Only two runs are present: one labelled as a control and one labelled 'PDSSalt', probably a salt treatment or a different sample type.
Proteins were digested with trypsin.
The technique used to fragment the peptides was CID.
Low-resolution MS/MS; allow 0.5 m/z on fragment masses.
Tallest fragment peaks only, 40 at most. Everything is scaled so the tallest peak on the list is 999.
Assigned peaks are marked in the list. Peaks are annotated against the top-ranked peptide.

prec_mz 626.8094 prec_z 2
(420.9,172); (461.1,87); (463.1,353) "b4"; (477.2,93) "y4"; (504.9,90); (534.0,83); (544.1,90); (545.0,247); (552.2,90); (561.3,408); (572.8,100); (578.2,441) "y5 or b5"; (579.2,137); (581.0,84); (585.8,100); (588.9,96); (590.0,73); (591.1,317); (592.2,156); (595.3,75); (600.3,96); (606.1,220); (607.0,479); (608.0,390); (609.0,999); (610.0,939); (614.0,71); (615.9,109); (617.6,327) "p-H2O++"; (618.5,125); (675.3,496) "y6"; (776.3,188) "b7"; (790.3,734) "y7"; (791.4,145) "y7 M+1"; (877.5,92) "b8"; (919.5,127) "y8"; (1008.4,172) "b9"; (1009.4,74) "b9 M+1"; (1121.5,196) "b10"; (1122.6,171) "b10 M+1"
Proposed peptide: GYLEDPTTMLL [99%]
PTMs: none
Formula: C56H89N11O19S
Cleavages seen: 7 of 10
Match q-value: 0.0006
Measured neutral mass: 1251.604 Da
Order taken from the database: G1-L3, P6-T7